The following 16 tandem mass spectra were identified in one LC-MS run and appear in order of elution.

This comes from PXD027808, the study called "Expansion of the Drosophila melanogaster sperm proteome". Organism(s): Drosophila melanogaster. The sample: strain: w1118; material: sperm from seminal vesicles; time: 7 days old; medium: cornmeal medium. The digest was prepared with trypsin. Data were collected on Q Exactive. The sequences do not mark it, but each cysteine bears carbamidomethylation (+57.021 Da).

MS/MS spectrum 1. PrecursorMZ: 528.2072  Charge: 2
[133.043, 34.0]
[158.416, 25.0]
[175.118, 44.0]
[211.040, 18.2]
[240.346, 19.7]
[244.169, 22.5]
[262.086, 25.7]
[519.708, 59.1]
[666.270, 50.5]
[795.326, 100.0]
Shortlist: {"CTQMACER": "90%"}
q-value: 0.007; Source protein: Dynein axonemal heavy chain 7 (Dhc36C, A0A6H2EJG3); Protein positions: 1563-1570; Neutral mass: 1054.400 Da
Assigned peaks:
ion	m/z
y1+ +R	175.118
y5+	666.270
b2+ +CT	262.086
a1+	133.043

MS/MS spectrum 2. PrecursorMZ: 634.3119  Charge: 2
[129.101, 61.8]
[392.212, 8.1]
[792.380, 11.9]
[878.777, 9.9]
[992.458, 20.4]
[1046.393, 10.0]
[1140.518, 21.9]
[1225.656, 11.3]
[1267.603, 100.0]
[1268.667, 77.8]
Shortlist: {"KFAEEDGVSASK": "90%"}
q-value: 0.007; Neutral mass: 1266.609 Da
Assigned peaks:
ion	m/z
y4+	392.212
y8+	792.380
y10+ +AE	992.458
y1-H2O+	129.101

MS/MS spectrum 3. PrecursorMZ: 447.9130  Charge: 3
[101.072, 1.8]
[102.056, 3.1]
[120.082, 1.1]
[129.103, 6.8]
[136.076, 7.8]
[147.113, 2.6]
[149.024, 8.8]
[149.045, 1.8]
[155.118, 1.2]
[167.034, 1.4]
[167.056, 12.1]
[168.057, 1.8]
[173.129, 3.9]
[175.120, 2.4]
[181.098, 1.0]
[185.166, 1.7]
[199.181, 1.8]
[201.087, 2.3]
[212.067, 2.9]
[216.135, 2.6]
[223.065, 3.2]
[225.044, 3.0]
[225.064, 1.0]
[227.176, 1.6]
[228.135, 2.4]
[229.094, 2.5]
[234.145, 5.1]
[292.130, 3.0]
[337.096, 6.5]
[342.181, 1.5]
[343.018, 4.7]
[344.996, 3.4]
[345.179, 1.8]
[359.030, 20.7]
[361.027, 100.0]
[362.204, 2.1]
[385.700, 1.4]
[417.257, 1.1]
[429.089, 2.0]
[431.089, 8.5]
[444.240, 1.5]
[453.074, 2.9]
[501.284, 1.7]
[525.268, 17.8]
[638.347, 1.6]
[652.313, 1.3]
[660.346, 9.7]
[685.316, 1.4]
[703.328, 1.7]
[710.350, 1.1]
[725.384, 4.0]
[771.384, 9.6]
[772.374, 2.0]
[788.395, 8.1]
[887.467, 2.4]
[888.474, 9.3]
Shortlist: {"NNLIVQGADNKR": "90%"}
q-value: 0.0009; Source protein: Dynein axonemal heavy chain 7 (Dhc36C, A0A6H2EJG3); Protein positions: 3118-3129; Neutral mass: 1340.717 Da
Assigned peaks:
ion	m/z
y1+ +R	175.120
y3+ +NK	417.257
y6+ +GAD	660.346
y7+ +Q	788.395
y8+ +V	887.467
y8++	444.240
b2+ +NN	229.094
b3+ +L	342.181
y7-NH3+	771.384
y7-H2O++	385.700
b2-NH3+	212.067
Imm-Q	101.072
Probably co-isolated: SKAEAESLYQSK, 3+, precursor 447.56. Ions: y1+ 147.113, b2+ 216.135, y2+ 234.145, y3+ 362.204, y4+ 525.268, b7+ 703.328, y6+ 725.384

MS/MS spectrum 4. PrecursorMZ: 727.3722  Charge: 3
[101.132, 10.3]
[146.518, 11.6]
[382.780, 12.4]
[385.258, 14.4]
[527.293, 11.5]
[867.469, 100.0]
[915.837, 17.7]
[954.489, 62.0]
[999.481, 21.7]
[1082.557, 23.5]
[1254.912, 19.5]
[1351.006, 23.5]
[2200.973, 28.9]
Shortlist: {"KAQAQQQSEVQSPQQEPLR": "90%"}
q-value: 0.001; Source protein: GH11711p (CG17093, Q9VKT1); Protein positions: 549-567; Neutral mass: 2179.095 Da
Assigned peaks:
ion	m/z
y3+ +PLR	385.258
y7+	867.469
y8+ +S	954.489
y9+ +Q	1082.557
b5+	527.293
b9+	999.481

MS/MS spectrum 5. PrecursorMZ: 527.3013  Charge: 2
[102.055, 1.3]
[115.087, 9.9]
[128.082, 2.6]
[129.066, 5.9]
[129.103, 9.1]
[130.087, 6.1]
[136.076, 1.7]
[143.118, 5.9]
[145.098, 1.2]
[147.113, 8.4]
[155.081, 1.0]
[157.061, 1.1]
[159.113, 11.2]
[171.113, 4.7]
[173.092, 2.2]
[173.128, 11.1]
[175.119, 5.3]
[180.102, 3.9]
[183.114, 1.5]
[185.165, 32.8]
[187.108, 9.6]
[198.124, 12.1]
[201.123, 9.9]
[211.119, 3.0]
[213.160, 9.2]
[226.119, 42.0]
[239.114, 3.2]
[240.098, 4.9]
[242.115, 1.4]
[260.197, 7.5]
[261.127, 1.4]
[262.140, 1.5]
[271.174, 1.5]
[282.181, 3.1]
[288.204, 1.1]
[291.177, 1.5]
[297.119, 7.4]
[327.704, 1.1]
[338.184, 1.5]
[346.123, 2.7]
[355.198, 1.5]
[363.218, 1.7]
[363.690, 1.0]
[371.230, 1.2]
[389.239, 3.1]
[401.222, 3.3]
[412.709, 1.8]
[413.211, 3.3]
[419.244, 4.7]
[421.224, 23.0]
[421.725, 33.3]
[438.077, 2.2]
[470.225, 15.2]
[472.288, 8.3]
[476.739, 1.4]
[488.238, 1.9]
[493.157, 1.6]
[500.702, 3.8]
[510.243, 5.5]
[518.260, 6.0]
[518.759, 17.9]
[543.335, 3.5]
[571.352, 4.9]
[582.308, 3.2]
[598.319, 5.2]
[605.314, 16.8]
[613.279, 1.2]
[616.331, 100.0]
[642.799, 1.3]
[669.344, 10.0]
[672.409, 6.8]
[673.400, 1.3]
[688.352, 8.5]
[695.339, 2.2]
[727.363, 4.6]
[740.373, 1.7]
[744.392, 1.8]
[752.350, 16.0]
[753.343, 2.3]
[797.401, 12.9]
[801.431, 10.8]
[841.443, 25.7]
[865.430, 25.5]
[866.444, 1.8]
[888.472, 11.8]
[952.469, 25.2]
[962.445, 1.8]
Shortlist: {"LVPQPGSLDK": "98%"}
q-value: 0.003; Source protein: Accessory gland protein Acp36DE (Acp36DE, Q9V3R1); Protein positions: 656-665; Neutral mass: 1052.588 Da
Assigned peaks:
ion	m/z
y1+ +K	147.113
y2+ +D	262.140
y6+	616.331
y7+ +Q	744.392
y8+ +P	841.443
y8++	421.224
b2+ +LV	213.160
y1-H2O+	129.103
y1-NH3+	130.087
y6-H2O+	598.319
y7-NH3+	727.363
y7-H2O++	363.690
y8-NH3++	412.709
a2+	185.165
internal-PGS	242.115
internal-PGSL	355.198
internal-PGSLD	470.225
Probably co-isolated: VSLM[Oxidation]SEELK, 2+, precursor 526.27. Ions: b2+ 187.108, y2+ 260.197, y3+ 389.239, y5+ 605.314, y6+ 752.350, y7+ 865.430, y8+ 952.469

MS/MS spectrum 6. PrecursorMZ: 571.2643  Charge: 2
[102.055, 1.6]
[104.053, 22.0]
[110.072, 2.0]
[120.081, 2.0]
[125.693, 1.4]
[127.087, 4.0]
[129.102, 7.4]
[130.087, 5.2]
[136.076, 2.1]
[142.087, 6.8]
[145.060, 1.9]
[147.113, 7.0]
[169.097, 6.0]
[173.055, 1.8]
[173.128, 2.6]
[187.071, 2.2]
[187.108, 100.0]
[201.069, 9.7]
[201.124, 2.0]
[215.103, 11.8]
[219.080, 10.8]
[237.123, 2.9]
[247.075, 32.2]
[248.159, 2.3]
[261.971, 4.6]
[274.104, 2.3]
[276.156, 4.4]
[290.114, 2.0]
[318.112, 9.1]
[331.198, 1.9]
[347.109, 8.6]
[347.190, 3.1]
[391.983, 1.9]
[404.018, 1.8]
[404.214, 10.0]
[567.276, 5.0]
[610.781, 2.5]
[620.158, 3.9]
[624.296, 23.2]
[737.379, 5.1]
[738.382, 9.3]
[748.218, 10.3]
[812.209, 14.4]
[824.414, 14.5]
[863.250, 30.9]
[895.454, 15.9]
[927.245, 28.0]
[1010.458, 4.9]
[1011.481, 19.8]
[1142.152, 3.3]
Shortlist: {"MDASLGYGAEK": "99%"}
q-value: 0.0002; Source protein: Apolipophorins (apolpp, Q9V496); Protein positions: 1803-1813; Neutral mass: 1140.514 Da
Assigned peaks:
ion	m/z
y1+ +K	147.113
y2+ +E	276.156
y3+ +A	347.190
y4+ +G	404.214
y5+ +Y	567.276
y6+ +G	624.296
y7+ +L	737.379
y8+ +S	824.414
y9+ +A	895.454
b2+ +MD	247.075
b3+ +A	318.112
y1-H2O+	129.102
y1-NH3+	130.087
a2+	219.080
a3+	290.114
internal-DAS	274.104
Imm-E	102.055
Imm-M	104.053
Imm-Y	136.076

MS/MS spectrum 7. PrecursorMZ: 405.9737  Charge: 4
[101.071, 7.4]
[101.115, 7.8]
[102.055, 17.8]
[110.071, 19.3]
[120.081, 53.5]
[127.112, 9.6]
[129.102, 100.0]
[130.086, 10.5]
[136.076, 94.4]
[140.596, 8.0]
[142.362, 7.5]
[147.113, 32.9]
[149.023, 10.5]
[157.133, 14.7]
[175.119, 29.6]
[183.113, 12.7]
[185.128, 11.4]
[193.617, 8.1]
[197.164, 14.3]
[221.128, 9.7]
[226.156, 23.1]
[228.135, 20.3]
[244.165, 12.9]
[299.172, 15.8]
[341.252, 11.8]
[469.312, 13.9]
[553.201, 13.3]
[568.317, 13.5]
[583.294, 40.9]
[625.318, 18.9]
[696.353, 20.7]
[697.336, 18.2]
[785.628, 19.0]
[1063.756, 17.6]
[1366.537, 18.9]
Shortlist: {"KVIYGSNENFPKPK": "90%"}
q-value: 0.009; Source protein: Dynein, axonemal, heavy chain 3, isoform D (Dnah3, Q9VZ77); Protein positions: 2198-2211; Neutral mass: 1619.866 Da
Assigned peaks:
ion	m/z
y1+ +K	147.113
y2+ +P	244.165
y4+ +PK	469.312
b3+ +KVI	341.252
b11++	625.318
y1-H2O+	129.102
y1-NH3+	130.086
y2-H2O+	226.156
Imm-E	102.055
Imm-F	120.081
Imm-Y	136.076

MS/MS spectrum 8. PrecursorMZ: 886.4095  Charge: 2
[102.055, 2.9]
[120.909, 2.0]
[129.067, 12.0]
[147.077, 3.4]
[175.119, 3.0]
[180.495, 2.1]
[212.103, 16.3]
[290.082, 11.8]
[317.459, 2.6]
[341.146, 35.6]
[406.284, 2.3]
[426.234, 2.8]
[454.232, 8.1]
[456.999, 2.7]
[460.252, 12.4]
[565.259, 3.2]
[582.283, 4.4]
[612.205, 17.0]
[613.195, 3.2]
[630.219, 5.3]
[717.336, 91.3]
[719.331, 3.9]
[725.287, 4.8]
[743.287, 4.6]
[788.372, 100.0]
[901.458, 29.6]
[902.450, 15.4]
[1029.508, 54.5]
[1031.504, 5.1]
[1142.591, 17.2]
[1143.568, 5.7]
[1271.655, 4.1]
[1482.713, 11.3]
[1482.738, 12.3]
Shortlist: {"ECPNEIQIAPCPSTR": "99%"}
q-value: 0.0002; Neutral mass: 1770.804 Da
Assigned peaks:
ion	m/z
y1+ +R	175.119
y4+ +PST	460.252
y6+ +PC	717.336
y7+ +A	788.372
y8+ +I	901.458
y9+ +Q	1029.508
y10+ +I	1142.591
y13+ +PNE	1482.738
b2+ +EC	290.082
b5+ +PNE	630.219
b5-H2O+	612.205
b5-NH3+	613.195
b6-H2O+	725.287
a1+	102.055
internal-PN	212.103
internal-PNE	341.146
internal-PNEI	454.232

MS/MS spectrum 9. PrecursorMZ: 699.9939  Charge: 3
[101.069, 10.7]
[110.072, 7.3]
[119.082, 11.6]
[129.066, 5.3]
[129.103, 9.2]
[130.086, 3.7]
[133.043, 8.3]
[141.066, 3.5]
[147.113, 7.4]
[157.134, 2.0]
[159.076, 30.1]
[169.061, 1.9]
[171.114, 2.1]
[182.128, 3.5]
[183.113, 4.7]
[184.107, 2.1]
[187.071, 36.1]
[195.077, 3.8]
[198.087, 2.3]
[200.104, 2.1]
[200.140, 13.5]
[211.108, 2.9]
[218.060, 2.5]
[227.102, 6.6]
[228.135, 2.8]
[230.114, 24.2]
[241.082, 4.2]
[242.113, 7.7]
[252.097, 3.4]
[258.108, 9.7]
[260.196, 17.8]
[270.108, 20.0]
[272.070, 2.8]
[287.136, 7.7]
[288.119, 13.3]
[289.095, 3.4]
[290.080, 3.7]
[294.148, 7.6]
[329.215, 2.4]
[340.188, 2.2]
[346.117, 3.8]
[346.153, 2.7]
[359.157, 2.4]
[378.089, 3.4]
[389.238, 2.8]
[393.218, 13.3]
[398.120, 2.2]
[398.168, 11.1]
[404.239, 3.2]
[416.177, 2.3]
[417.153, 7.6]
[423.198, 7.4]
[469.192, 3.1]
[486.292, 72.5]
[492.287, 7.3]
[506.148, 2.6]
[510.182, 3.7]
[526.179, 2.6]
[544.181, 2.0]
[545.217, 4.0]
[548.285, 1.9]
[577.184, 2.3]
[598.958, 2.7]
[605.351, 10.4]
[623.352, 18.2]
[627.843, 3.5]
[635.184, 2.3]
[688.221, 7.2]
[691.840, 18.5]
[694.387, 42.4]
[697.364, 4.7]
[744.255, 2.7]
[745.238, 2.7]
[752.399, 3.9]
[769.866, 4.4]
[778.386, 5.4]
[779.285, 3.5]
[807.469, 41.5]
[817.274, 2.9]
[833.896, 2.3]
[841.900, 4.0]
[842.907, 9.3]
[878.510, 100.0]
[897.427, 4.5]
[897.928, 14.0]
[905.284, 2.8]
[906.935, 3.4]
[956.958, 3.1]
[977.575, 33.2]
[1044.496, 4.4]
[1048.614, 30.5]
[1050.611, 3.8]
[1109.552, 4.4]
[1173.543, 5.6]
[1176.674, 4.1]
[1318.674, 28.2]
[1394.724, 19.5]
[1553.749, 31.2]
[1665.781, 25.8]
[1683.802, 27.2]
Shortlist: {"DATQECGCQAVALAHPELK": "99%"}
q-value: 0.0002; Source protein: PFTAIRE-interacting factor 1B (Pif1B, Q8WTI7); Protein positions: 995-1013; Neutral mass: 2096.960 Da
Assigned peaks:
ion	m/z
y1+ +K	147.113
y2+ +L	260.196
y3+ +E	389.238
y4+ +P	486.292
y5+ +H	623.352
y6+ +A	694.387
y7+ +L	807.469
y7++	404.239
y8+ +A	878.510
y9+ +V	977.575
y10+ +A	1048.614
y11+ +Q	1176.674
y13++ +GC	697.364
y14+ +C	1553.749
y15++ +E	841.900
b2+ +DA	187.071
b3+ +T	288.119
b4+ +Q	416.177
b5+ +E	545.217
y1-H2O+	129.103
y1-NH3+	130.086
y15-NH3+	1665.781
y16-NH3++	897.427
b2-H2O+	169.061
b3-H2O+	270.108
b4-H2O+	398.168
b6-NH3+	688.221
b7-H2O+	744.255
b7-NH3+	745.238
b8-NH3+	905.284
a2+	159.076
internal-AV	171.114
internal-QA	200.104
internal-CG	218.060
internal-PE	227.102
internal-TQ	230.114
internal-QE	258.108
internal-EC-H2O	272.070
internal-CQ	289.095
internal-EC	290.080
internal-PEL	340.188
internal-GCQ	346.117
internal-TQE	359.157
internal-CGC	378.089
internal-GCQA	417.153
internal-CGCQ	506.148
Imm-Q	101.069
Imm-H	110.072
Imm-C(cam)	133.043
Probably co-isolated: QVEEYM[Oxidation]LVVM[Oxidation]K, 2+, precursor 700.84. Ions: b2+ 228.135, y2+ 294.148, y3+ 393.218, y4+ 492.287, y6+ 752.399, y9+ 1173.543

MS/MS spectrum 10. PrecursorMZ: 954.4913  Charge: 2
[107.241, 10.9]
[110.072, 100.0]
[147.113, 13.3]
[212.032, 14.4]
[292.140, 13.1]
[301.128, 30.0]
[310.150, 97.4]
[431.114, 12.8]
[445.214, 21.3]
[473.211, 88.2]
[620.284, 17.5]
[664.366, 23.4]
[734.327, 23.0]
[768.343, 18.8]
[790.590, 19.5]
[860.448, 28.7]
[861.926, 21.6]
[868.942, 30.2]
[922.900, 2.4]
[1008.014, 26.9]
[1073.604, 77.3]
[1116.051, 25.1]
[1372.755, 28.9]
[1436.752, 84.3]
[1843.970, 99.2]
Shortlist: {"TAHYFNTPVNVTGLM[Oxidation]VK": "90%"}
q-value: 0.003; Source protein: Male fertility factor kl3 (kl-3, A8Y5B7); Protein positions: 400-416; Neutral mass: 1906.968 Da
Assigned peaks:
ion	m/z
y1+ +K	147.113
y6+	664.366
y10+	1073.604
b3+ +TAH	310.150
b4+ +Y	473.211
b5+ +F	620.284
b6+ +N	734.327
y8-NH3+	860.448
b3-H2O+	292.140
internal-HY	301.128
Imm-H	110.072

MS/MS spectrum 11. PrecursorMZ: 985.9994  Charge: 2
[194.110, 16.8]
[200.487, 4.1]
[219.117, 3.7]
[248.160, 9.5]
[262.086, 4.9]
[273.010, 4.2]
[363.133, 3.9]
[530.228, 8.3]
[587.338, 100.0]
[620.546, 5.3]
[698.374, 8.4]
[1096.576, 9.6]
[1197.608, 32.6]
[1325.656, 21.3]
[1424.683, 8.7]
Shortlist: {"LATNM[Oxidation]VQTSFFQPEITK": "90%"}
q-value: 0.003; Source protein: Dynein heavy chain at 62B (Dhc62B, Q7KVA7); Protein positions: 2291-2307; Neutral mass: 1969.984 Da
Assigned peaks:
ion	m/z
y2+ +TK	248.160
y5+ +PEI	587.338
y9+	1096.576
y10+ +T	1197.608
y11+ +Q	1325.656
y6-NH3+	698.374
b5-NH3+	530.228
internal-NM[Oxidation]	262.086
internal-TNM[Oxidation]	363.133

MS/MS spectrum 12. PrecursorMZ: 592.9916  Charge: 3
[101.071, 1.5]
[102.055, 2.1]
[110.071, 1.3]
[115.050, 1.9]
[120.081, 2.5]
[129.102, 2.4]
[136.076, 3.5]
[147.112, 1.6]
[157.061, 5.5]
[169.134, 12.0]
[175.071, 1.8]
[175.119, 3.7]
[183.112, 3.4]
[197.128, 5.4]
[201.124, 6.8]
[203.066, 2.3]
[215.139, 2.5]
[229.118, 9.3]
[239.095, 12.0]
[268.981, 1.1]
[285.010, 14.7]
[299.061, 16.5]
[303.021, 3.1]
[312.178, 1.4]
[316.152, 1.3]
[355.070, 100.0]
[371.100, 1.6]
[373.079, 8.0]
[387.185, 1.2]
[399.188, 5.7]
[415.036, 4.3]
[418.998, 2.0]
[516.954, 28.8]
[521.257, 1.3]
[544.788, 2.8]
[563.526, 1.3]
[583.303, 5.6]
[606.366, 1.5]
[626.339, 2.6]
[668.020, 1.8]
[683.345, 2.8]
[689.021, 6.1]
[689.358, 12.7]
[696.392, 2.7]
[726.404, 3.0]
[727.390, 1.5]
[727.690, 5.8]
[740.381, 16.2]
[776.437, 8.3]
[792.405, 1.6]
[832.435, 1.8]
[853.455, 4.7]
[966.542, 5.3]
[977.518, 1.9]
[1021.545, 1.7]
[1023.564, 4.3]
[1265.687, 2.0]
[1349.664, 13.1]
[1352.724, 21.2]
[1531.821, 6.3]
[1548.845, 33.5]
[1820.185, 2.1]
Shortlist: {"IDPVSDLALINNSLHR": "99%"}
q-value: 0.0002; Source protein: GH18077p (Dmel\CG6614, Q9VKG0); Protein positions: 379-394; Neutral mass: 1775.953 Da
Assigned peaks:
ion	m/z
y1+ +R	175.119
y2+ +H	312.178
y5+ +NSL	626.339
y7+ +IN	853.455
y8+ +L	966.542
y13++	726.404
y14+ +P	1548.845
y14+++	516.954
y15++ +D	832.435
b2+ +ID	229.118
b7+	740.381
b12+	1265.687
b13+ +S	1352.724
y14-NH3+	1531.821
a2+	201.124
internal-SDL	316.152
internal-SDLA	387.185
internal-DPVS	399.188
Imm-H	110.071

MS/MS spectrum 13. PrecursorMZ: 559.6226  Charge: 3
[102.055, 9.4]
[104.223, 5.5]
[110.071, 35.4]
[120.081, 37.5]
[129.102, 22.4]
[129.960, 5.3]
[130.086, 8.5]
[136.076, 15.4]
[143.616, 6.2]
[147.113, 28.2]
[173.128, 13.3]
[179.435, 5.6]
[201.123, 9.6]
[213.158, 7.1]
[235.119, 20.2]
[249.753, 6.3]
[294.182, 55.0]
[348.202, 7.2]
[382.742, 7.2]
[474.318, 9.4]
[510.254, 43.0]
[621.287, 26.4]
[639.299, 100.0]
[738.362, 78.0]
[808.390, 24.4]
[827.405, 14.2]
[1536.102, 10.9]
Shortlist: {"LPHIDYSLVESEFK": "90%"}
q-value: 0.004; Source protein: Dynein heavy chain at 62B (Dhc62B, Q7KVA7); Protein positions: 1510-1523; Neutral mass: 1675.846 Da
Assigned peaks:
ion	m/z
y1+ +K	147.113
y2+ +F	294.182
y4+ +SE	510.254
y5+ +E	639.299
y6+ +V	738.362
b3+ +LPH	348.202
y1-H2O+	129.102
y1-NH3+	130.086
y5-H2O+	621.287
b7-H2O+	808.390
internal-SL-CO	173.128
internal-SL	201.123
internal-LV	213.158
internal-PH	235.119
Imm-E	102.055
Imm-H	110.071
Imm-F	120.081
Imm-Y	136.076

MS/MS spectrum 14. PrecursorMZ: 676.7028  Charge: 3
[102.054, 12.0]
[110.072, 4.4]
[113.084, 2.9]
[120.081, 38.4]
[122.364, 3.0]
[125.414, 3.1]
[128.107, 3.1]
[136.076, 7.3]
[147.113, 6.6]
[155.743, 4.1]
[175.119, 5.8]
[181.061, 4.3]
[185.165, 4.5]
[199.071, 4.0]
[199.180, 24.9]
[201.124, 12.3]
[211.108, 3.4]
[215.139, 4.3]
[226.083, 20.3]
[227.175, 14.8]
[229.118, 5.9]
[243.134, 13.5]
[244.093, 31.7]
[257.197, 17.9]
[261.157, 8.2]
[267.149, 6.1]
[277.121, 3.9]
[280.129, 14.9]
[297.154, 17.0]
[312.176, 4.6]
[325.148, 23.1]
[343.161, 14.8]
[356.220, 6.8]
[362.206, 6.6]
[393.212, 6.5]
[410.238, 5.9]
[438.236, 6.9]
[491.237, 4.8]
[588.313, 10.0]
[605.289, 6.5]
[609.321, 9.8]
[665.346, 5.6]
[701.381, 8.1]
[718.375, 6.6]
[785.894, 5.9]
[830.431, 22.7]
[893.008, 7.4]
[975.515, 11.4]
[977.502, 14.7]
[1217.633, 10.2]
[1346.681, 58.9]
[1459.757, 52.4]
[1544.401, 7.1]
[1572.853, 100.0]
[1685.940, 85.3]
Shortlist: {"ENVILIEEIEKLNETNK": "99%"}
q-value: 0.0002; Source protein: AT22944p (tous, Q8IHA3); Protein positions: 1136-1152; Neutral mass: 2027.087 Da
Assigned peaks:
ion	m/z
y1+ +K	147.113
y2+ +N	261.157
y3+ +T	362.206
y5+ +NE	605.289
y6+ +L	718.375
y8+ +EK	975.515
y10+ +EI	1217.633
y10++	609.321
y11+ +E	1346.681
y12+ +I	1459.757
y13+ +L	1572.853
y14+ +I	1685.940
y15++ +V	893.008
b2+ +EN	244.093
b3+ +V	343.161
b2-H2O+	226.083
b3-H2O+	325.148
b4-H2O+	438.236
a1+	102.054
internal-IL-CO	199.180
internal-IE-CO	215.139
internal-IL	227.175
internal-IE	243.134
internal-LIE	356.220

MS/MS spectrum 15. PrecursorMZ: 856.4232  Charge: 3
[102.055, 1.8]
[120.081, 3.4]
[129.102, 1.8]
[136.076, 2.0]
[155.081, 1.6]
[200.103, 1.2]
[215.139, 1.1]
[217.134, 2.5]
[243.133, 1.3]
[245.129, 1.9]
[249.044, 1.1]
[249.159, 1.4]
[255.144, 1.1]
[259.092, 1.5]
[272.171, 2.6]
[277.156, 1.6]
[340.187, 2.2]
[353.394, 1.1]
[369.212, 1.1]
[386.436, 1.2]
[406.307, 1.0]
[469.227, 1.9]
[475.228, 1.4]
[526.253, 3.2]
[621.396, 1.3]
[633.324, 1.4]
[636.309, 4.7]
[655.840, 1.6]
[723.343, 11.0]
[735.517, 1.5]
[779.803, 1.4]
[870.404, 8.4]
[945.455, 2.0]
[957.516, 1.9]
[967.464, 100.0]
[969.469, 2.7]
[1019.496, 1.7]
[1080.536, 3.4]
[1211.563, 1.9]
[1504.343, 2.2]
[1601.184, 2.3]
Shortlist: {"IYLNETEVGPLEELPFSSYNPR": "90%"}
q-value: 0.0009; Source protein: MIP05510p (CG12973, Q9VP43); Protein positions: 195-216; Neutral mass: 2566.248 Da
Assigned peaks:
ion	m/z
y2+ +PR	272.171
y5+ +SYN	636.309
y6+ +S	723.343
y7+ +F	870.404
y8+ +P	967.464
y9+ +L	1080.536
b2+ +IY	277.156
b5+ +LNE	633.324
b9+	1019.496
y2-NH3+	255.144
y8-H2O++	475.228
b8-NH3+	945.455
a2+	249.159
internal-GP	155.081
internal-LE-CO	215.139
internal-PF-CO	217.134
internal-LE	243.133
internal-PF	245.129
internal-EE	259.092
internal-PLE	340.187
internal-PLEE	469.227
Imm-E	102.055
Imm-F	120.081
Imm-Y	136.076

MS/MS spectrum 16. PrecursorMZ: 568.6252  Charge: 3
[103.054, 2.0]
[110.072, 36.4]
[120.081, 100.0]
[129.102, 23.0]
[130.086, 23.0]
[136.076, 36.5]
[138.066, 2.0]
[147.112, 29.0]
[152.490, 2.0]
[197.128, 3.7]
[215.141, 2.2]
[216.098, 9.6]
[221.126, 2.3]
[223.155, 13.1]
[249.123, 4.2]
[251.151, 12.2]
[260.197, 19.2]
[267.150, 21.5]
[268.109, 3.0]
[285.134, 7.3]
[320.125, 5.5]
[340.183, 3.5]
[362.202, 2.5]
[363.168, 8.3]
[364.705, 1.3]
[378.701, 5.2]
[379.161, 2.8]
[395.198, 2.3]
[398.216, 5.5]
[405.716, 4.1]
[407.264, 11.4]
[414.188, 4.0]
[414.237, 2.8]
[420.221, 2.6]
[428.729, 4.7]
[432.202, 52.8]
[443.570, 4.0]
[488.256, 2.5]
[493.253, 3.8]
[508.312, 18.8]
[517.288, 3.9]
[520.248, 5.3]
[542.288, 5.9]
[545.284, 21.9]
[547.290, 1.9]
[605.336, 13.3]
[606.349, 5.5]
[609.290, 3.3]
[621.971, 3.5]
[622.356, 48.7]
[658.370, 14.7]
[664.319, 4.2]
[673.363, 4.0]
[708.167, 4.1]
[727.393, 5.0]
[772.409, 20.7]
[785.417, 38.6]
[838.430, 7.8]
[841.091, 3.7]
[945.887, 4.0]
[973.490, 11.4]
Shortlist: {"FFHILNM[Oxidation]YNTFLK": "98%"}
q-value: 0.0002; Source protein: Male fertility factor kl3 (kl-3, A8Y5B7); Protein positions: 215-227; Neutral mass: 1702.854 Da
Assigned peaks:
ion	m/z
y1+ +K	147.112
y2+ +L	260.197
y3+ +F	407.264
y4+ +T	508.312
y5+ +N	622.356
y6+ +Y	785.417
b3+ +FFH	432.202
b4+ +I	545.284
b5+ +L	658.370
b6+ +N	772.409
y1-H2O+	129.102
y1-NH3+	130.086
b3-H2O+	414.188
a2+	267.150
a4+	517.288
precursor-CH4SO+++	547.290
internal-NT	216.098
internal-TF-CO	221.126
internal-HI-CO	223.155
internal-TF	249.123
internal-HI	251.151
internal-FH	285.134
internal-NTF	363.168
internal-YNT	379.161
internal-FHI	398.216
internal-ILNM[Oxidation]	488.256
Imm-H	110.072
Imm-F	120.081
Imm-Y	136.076